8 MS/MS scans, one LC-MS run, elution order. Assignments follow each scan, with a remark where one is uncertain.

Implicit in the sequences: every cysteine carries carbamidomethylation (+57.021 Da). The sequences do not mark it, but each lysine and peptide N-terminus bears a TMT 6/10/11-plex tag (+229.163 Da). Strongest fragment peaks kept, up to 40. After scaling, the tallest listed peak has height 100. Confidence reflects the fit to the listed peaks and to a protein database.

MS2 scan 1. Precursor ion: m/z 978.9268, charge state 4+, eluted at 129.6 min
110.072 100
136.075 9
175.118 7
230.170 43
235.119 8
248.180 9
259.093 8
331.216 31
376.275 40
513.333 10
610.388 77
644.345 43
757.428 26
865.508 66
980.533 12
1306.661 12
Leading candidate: TPSELHNDNFS[+79.9663]LS[+79.9663]TIAEGS[+79.9663]HPNDDPSAPHK
Est. probability: 0.25
Lower-ranked matches: TPSELHNDNFS[+79.9663]LS[+79.9663]T[+79.9663]IAEGSHPNDDPSAPHK (0.20); TPSELHNDNFS[+79.9663]LST[+79.9663]IAEGS[+79.9663]HPNDDPSAPHK (0.20); TPSELHNDNFSLS[+79.9663]T[+79.9663]IAEGS[+79.9663]HPNDDPSAPHK (0.20)
Same sequence; the site is what is uncertain.
Observed mass: 3911.678 Da
Ion assignments (best match):
m/z 376.275: y_1
m/z 513.333: y_2
m/z 610.388: y_3
m/z 865.508: y_6
m/z 980.533: y_7
m/z 1306.661: y_10
m/z 331.216: b_1
m/z 644.345: b_4
m/z 757.428: b_5
m/z 235.119: int(HP)
m/z 110.072: immonium H
m/z 230.170: intact tag

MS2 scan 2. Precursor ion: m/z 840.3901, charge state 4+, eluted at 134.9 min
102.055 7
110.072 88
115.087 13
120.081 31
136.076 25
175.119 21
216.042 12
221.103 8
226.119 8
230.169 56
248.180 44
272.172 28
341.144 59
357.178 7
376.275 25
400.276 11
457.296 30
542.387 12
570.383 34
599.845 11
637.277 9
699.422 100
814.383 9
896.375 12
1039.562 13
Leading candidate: VAGLEPQDLVEAHGTFY[+79.9663]TSHCVNTSCR isolated at M+1
Est. probability: 0.60
Lower-ranked matches: VAGLEPQDLVEAHGTFYTS[+79.9663]HCVNTSCR isolated at M+1 (0.10); VAGLEPQDLVEAHGTFYT[+79.9663]SHCVNTSCR isolated at M+1 (0.10); VAGLEPQDLVEAHGT[+79.9663]FYTSHCVNTSCR isolated at M+1 (0.05)
Same sequence; the site is what is uncertain.
Observed mass: 3357.531 Da (M+1 peak)
Ion assignments (best match):
m/z 175.119: y_1
m/z 637.277: y_5
m/z 896.375: y_7
m/z 400.276: b_2
m/z 457.296: b_3
m/z 570.383: b_4
m/z 699.422: b_5
m/z 1039.562: b_8
m/z 542.387: a_4
m/z 226.119: int(PQ)
m/z 341.144: int(PQD)
m/z 357.178: int(QDL)
m/z 102.055: immonium E
m/z 110.072: immonium H
m/z 120.081: immonium F
m/z 136.076: immonium Y
m/z 216.042: immonium Y(ph)
m/z 230.169: intact tag

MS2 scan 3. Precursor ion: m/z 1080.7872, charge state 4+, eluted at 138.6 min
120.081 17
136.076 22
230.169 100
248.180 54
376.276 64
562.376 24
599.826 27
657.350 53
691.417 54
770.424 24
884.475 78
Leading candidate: NAQNINPSSSQNSQNFATYKEGYNVY[+79.9663]GIESVK isolated at M+1
Est. probability: 0.30
Lower-ranked matches: NAQNINPSSSQNSQNFATYKEGY[+79.9663]NVYGIESVK isolated at M+1 (0.10); NAQNINPSSSQNSQNFATY[+79.9663]KEGYNVYGIESVK isolated at M+1 (0.10)
Same sequence; the site is what is uncertain.
Observed mass: 4319.120 Da (M+1 peak)
Ion assignments (best match):
m/z 376.276: y_1
m/z 562.376: y_3
m/z 691.417: y_4
m/z 657.350: b_4
m/z 770.424: b_5
m/z 884.475: b_6
m/z 120.081: immonium F
m/z 136.076: immonium Y
m/z 230.169: intact tag

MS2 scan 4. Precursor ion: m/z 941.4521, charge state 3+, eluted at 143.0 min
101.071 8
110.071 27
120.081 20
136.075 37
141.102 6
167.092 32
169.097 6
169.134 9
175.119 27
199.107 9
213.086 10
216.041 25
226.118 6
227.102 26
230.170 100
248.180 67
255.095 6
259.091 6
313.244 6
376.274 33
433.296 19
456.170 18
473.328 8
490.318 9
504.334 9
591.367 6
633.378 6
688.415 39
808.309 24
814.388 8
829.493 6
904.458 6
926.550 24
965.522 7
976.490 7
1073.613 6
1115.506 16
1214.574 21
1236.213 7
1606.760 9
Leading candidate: TYHY[+79.9663]LQVPQDDWGGYPTGGK isolated at M+2
Est. probability: 0.55
Lower-ranked matches: TY[+79.9663]HYLQVPQDDWGGYPTGGK isolated at M+2 (0.35)
Same sequence; the site is what is uncertain.
Observed mass: 2821.334 Da (M+2 peak)
Ion assignments (best match):
m/z 376.274: y_1
m/z 433.296: y_2
m/z 490.318: y_3
m/z 591.367: y_4
m/z 688.415: y_5
m/z 965.522: y_8
m/z 1606.760: y_13
m/z 1115.506: b_6
m/z 1214.574: b_7
m/z 456.170: int(PQDD)
m/z 101.071: immonium Q
m/z 110.071: immonium H
m/z 136.075: immonium Y
m/z 216.041: immonium Y(ph)
m/z 230.170: intact tag

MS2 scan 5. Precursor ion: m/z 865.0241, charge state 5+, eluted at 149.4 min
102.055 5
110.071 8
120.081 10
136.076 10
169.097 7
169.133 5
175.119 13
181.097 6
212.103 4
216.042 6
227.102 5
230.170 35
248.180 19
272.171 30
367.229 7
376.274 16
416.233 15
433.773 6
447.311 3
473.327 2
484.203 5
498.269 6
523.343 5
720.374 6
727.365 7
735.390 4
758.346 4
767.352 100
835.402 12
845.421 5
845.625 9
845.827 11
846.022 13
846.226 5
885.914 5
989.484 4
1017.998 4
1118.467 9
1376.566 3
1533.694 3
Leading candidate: HMLGEDDYTRPPEPVY[+79.9663]STVNKLCDKPAS[+79.9663]PR isolated at M+1
Est. probability: 0.30
Lower-ranked matches: HMLGEDDYTRPPEPVYS[+79.9663]TVNKLCDKPAS[+79.9663]PR isolated at M+1 (0.10); HMLGEDDYTRPPEPVYST[+79.9663]VNKLCDKPAS[+79.9663]PR isolated at M+1 (0.10); HMLGEDDY[+79.9663]TRPPEPVYSTVNKLCDKPAS[+79.9663]PR isolated at M+1 (0.05)
Same sequence; the site is what is uncertain.
Observed mass: 4320.084 Da (M+1 peak)
Ion assignments (best match):
m/z 175.119: y_1
m/z 272.171: y_2
m/z 367.229: b_1
m/z 498.269: b_2
m/z 885.914: b_13^2
m/z 433.773: y_6-H3PO4^2
m/z 102.055: immonium E
m/z 110.071: immonium H
m/z 136.076: immonium Y
m/z 216.042: immonium Y(ph)
m/z 230.170: intact tag

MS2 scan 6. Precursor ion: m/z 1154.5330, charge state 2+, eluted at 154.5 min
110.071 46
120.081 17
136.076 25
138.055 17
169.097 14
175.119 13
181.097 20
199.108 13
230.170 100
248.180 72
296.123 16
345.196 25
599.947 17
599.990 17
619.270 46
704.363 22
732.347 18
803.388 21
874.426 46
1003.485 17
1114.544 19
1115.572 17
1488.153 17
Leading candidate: DCNLAAQLLQCS[+79.9663]QTYGR isolated at M+1
Est. probability: 0.30
Lower-ranked matches: DCNLAAQLLQCSQTY[+79.9663]GR isolated at M+1 (0.30); DCNLAAQLLQCSQT[+79.9663]YGR isolated at M+1 (0.25)
Same sequence; the site is what is uncertain.
Observed mass: 2307.051 Da (M+1 peak)
Ion assignments (best match):
m/z 175.119: y_1
m/z 345.196: b_1
m/z 619.270: b_3
m/z 732.347: b_4
m/z 803.388: b_5
m/z 874.426: b_6
m/z 1115.572: b_8
m/z 136.076: immonium Y
m/z 230.170: intact tag

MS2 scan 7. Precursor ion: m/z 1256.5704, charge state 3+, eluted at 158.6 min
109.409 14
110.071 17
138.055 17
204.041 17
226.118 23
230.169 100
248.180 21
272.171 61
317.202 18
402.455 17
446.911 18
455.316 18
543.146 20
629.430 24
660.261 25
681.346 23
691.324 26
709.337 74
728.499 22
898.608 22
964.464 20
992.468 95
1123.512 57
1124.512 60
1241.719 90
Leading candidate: SMSSSPWMPQDGFDPSDY[+79.9663]AEPMDAVVKPR isolated at M+2
Est. probability: 0.50
Lower-ranked matches: SMSSSPWMPQDGFDPS[+79.9663]DYAEPMDAVVKPR isolated at M+2 (0.35); SMSSSPWMPQ[+0.9840]DGFDPS[+79.9663]DYAEPMDAVVKPR isolated at M+1 (0.05)
Observed mass: 3766.689 Da (M+2 peak)
Ion assignments (best match):
m/z 272.171: y_2
m/z 629.430: y_3
m/z 728.499: y_4
m/z 898.608: y_6
m/z 1241.719: y_9
m/z 317.202: b_1
m/z 709.337: b_5
m/z 992.468: b_7
m/z 1123.512: b_8
m/z 691.324: b_5-H2O
m/z 681.346: a_5
m/z 226.118: int(PQ)
m/z 455.316: int(KP)
m/z 543.146: int(PSDY[+79.9663])
m/z 660.261: int(PQDGFD)
m/z 230.169: intact tag
m/z 1124.512: b_8 M+1

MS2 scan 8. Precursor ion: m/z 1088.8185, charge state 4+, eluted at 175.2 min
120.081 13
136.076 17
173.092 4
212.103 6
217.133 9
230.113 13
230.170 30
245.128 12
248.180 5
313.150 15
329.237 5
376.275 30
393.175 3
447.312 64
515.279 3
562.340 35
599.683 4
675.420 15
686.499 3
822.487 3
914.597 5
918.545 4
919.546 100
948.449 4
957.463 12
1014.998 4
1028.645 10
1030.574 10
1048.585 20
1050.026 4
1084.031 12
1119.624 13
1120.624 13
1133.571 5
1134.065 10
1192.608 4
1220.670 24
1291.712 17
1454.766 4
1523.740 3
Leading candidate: VKVENHY[+79.9663]DFQDIASVVALTQTYATAEPFIDAK isolated at M+1
Est. probability: 0.80
Lower-ranked matches: VKVENHY[+79.9663]DFQDIASVVALTQ[+0.9840]TYATAEPFIDAK (0.05)
Deamidation and a 13C precursor both add about 1 Da.
Observed mass: 4351.245 Da (M+1 peak)
Ion assignments (best match):
m/z 376.275: y_1
m/z 447.312: y_2
m/z 562.340: y_3
m/z 675.420: y_4
m/z 822.487: y_5
m/z 919.546: y_6
m/z 1048.585: y_7
m/z 1119.624: y_8
m/z 1220.670: y_9
m/z 1291.712: y_10
m/z 1454.766: y_11
m/z 329.237: b_1
m/z 686.499: b_2
m/z 914.597: b_4
m/z 1028.645: b_5
m/z 1523.740: b_8
m/z 957.463: b_11^2
m/z 1030.574: y_7-H2O
m/z 948.449: b_11-H2O^2
m/z 1084.031: b_14-H2O^2
m/z 1133.571: b_15-H2O^2
m/z 1134.065: b_15-NH3^2
m/z 173.092: int(AT)
m/z 212.103: int(TQ-H2O)
m/z 217.133: int(PF-CO)
m/z 230.113: int(TQ)
m/z 245.128: int(PF)
m/z 393.175: int(QTY)
m/z 120.081: immonium F
m/z 136.076: immonium Y
m/z 230.170: intact tag
m/z 1120.624: y_8 M+1

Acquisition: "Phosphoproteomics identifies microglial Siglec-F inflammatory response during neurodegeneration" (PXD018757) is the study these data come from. In terms of species, the sample is from Mus musculus. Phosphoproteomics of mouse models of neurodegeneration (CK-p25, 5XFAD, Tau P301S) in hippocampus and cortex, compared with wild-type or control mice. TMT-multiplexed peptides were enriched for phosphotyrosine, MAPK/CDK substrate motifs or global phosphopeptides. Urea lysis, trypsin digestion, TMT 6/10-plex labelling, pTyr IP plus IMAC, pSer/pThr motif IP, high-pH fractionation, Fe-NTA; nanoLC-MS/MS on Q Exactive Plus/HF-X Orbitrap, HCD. Protease: trypsin. Fragmentation | HCD.